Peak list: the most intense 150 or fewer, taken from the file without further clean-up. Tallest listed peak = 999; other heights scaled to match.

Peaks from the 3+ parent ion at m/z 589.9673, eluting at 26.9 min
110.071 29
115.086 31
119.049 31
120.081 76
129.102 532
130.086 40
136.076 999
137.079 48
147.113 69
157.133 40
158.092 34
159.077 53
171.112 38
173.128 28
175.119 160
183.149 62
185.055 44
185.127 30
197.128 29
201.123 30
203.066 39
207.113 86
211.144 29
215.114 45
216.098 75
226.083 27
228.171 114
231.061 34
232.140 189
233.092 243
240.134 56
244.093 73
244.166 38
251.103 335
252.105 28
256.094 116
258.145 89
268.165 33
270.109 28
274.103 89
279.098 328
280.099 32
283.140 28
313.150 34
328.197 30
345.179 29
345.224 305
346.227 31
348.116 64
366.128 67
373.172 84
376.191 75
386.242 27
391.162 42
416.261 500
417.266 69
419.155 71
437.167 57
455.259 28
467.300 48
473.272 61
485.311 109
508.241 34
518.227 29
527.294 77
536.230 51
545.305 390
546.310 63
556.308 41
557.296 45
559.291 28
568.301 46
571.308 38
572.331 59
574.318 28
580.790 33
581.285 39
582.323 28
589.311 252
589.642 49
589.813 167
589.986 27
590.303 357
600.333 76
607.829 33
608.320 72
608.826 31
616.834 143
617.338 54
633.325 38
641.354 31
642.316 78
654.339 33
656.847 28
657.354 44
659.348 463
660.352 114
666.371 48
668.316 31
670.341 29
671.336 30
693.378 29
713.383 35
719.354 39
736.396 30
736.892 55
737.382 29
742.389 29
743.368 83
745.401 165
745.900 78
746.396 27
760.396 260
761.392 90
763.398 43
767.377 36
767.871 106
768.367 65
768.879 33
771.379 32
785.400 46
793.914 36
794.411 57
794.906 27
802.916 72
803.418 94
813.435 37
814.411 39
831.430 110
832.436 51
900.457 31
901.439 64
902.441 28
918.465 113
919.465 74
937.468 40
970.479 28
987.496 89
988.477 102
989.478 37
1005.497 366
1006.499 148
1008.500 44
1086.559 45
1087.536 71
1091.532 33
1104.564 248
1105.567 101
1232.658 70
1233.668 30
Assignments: 175.119: y1, 232.140: y2, 345.224: y3, 416.261: y4, 545.305: y5, 659.348: y6, 760.396: y7, 831.430: y8, 918.465: y9, 1005.497: y10, 1104.564: y11, 1232.658: y12, 616.834: y12 2+, 666.371: y13 2+, 745.401: y15 2+, 802.916: y16 2+, 279.098: b2, 366.128: b3, 437.167: b4, 536.230: b5, 763.398: b7, 937.468: b9, 1008.500: b10, 158.092: y1-NH3, 215.114: y2-NH3, 328.197: y3-NH3, 527.294: y5-H2O, 642.316: y6-NH3, 742.389: y7-H2O, 743.368: y7-NH3, 814.411: y8-NH3, 900.457: y9-H2O, 901.439: y9-NH3, 988.477: y10-NH3, 1086.559: y11-H2O, 1087.536: y11-NH3, 607.829: y12-H2O 2+, 608.320: y12-NH3 2+, 693.378: y14-NH3 2+, 736.396: y15-H2O 2+, 736.892: y15-NH3 2+, 793.914: y16-H2O 2+, 348.116: b3-H2O, 419.155: b4-H2O, 518.227: b5-H2O, 1091.532: b11-H2O, 251.103: a2, 508.241: a5, 157.133: int AL-CO, 159.077: int SA, 171.112: int AV, 185.055: int DS-H2O, 185.127: int AL, 203.066: int DS, 216.098: int TN, 226.083: int NE-H2O, 228.171: int VK, 240.134: int SAV-H2O, 244.093: int NE, 256.094: int DSA-H2O, 258.145: int SAV, 274.103: int DSA, 345.179: int VSSA, 373.172: int DSAV, 386.242: int SAVK, 136.076: imm(Y), 137.079: imm(Y) 13C, 252.105: a2 13C, 280.099: b2 13C, 346.227: y3 13C, 417.266: y4 13C, 546.310: y5 13C, 608.826: y12-NH3 2+ 13C, 617.338: y12 2+ 13C, 660.352: y6 13C, 745.900: y15 2+ 13C, 746.396: y15 2+ 13C2, 794.411: y16-H2O 2+ 13C, 794.906: y16-H2O 2+ 13C2, 803.418: y16 2+ 13C, 832.436: y8 13C, 902.441: y9-NH3 13C, 919.465: y9 13C, 989.478: y10-NH3 13C, 1006.499: y10 13C, 1105.567: y11 13C, 1233.668: y12 13C
Match: YDSAVKVSSATNEALGR, 0.99
PTMs: none | Chemical formula: C74H122N22O28 | Error: +0.1 ppm | Share of listed intensity explained: 69% | Bonds covered: 16 of 16 | Order not shown by the fragments: none

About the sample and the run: Conditions of this sample: run type: standard. Precursors were fragmented using HCD. Material: synthetic peptides.